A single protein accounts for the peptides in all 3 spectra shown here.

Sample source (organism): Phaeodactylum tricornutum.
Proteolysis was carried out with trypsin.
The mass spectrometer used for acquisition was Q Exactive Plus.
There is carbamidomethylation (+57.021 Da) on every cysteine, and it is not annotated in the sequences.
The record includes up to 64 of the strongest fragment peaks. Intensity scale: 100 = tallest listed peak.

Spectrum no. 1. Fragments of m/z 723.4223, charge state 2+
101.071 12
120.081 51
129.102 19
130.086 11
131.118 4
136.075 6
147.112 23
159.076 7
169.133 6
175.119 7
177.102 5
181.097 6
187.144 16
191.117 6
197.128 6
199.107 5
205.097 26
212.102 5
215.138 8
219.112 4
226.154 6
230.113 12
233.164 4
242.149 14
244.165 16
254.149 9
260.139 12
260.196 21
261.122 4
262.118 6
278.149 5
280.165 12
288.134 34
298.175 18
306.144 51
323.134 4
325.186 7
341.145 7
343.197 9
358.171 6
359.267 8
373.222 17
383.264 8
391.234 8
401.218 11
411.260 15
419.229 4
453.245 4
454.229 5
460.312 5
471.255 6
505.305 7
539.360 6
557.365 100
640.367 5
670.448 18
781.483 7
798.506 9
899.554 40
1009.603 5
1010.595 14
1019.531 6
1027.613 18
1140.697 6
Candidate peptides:
- FGTLQTQIPTVIK - near certain, 99%
Fragment ions: 101.071 -> Q immonium, 120.081 -> F immonium, 129.102 -> y1-H2O, 130.086 -> y1-NH3, 147.112 -> y1, 159.076 -> internal-GT, 177.102 -> a2, 181.097 -> internal-PT-H2O, 187.144 -> internal-TL-CO, 197.128 -> internal-TL-H2O, 199.107 -> internal-PT, 205.097 -> b2, 212.102 -> internal-QT-H2O, 215.138 -> internal-TL, 230.113 -> internal-QT, 242.149 -> internal-LQ, 260.196 -> y2, 278.149 -> a3, 280.165 -> internal-PTV-H2O, 288.134 -> b3-H2O, 298.175 -> internal-PTV, 306.144 -> b3, 325.186 -> internal-TLQ-H2O, 343.197 -> internal-TLQ, 358.171 -> internal-QTQ, 359.267 -> y3, 391.234 -> a4, 401.218 -> b4-H2O, 411.260 -> internal-IPTV, 419.229 -> b4, 460.312 -> y4, 471.255 -> internal-LQTQ, 505.305 -> y9-H2O²⁺, 557.365 -> y5, 670.448 -> y6, 781.483 -> y7-NH3, 798.506 -> y7, 899.554 -> y8, 1009.603 -> y9-H2O, 1010.595 -> y9-NH3, 1027.613 -> y9, 1140.697 -> y10

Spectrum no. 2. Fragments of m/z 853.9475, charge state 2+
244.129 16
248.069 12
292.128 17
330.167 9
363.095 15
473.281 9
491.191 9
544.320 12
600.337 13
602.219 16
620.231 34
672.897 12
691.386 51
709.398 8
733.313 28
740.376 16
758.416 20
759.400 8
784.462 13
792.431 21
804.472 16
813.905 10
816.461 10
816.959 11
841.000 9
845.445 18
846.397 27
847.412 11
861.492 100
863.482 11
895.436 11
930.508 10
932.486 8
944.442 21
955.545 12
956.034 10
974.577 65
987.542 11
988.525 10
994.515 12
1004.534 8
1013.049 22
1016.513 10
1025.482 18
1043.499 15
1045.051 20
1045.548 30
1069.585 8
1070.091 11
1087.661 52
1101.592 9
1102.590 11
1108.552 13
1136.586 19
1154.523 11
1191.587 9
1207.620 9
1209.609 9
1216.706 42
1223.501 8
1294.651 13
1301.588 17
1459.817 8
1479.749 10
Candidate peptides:
- SCDKELLGLFAANIR - near certain, 99%
Fragment ions: 244.129 -> internal-DK, 248.069 -> b2, 363.095 -> b3, 473.281 -> y4, 491.191 -> b4, 544.320 -> y5, 600.337 -> y11-NH3²⁺, 602.219 -> b5-H2O, 620.231 -> b5, 672.897 -> y12²⁺, 691.386 -> y6, 733.313 -> b6, 804.472 -> y7, 845.445 -> p-NH3²⁺, 846.397 -> b7, 861.492 -> y8, 974.577 -> y9, 1016.513 -> b9, 1087.661 -> y10, 1216.706 -> y11, 1459.817 -> y13

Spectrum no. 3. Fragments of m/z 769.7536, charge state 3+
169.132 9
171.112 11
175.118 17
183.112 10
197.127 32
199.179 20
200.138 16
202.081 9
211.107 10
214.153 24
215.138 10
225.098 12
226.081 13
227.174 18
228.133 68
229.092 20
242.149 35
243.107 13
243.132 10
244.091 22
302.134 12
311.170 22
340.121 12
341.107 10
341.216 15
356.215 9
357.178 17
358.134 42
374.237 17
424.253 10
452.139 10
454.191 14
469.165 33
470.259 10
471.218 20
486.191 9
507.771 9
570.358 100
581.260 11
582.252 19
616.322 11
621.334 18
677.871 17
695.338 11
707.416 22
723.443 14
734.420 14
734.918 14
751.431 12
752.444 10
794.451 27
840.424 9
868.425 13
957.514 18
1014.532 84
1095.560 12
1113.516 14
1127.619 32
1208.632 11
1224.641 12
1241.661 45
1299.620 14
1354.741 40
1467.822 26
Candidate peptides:
- AAVQNNEIILNLGYSHPVNIK - near certain, 99%
Fragment ions: 169.132 -> internal-PV-CO, 171.112 -> internal-AV, 197.127 -> internal-PV, 199.179 -> internal-II-CO, 200.138 -> internal-VQ-CO, 214.153 -> a3, 215.138 -> internal-EI-CO, 225.098 -> internal-SH, 226.081 -> internal-NE-H2O, 227.174 -> internal-II, 228.133 -> internal-VQ, 229.092 -> internal-NN, 242.149 -> b3, 243.107 -> internal-QN, 243.132 -> internal-EI, 244.091 -> internal-NE, 311.170 -> internal-PVN, 340.121 -> internal-NNE-H2O, 341.216 -> internal-ILN, 356.215 -> internal-EII, 357.178 -> internal-NEI, 358.134 -> internal-NNE, 374.237 -> y3, 424.253 -> internal-PVNI, 470.259 -> y8-H2O²⁺, 471.218 -> internal-NNEI, 486.191 -> internal-QNNE, 507.771 -> y9²⁺, 570.358 -> y5, 581.260 -> b6-NH3, 621.334 -> y11²⁺, 677.871 -> y12²⁺, 707.416 -> y6, 734.420 -> y13²⁺, 734.918 -> y13²⁺ iso1, 794.451 -> y7, 840.424 -> b8, 957.514 -> y8, 1014.532 -> y9, 1127.619 -> y10, 1224.641 -> y11-NH3, 1241.661 -> y11, 1354.741 -> y12, 1467.822 -> y13

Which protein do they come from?
Large ribosomal subunit protein uL6c (rpl6, A0T0J3).

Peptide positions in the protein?
FGTLQTQIPTVIK (30-42), AAVQNNEIILNLGYSHPVNIK (96-116), SCDKELLGLFAANIR (135-149).

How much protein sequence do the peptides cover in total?
They cover 28% of the protein, 49 of its 178 residues.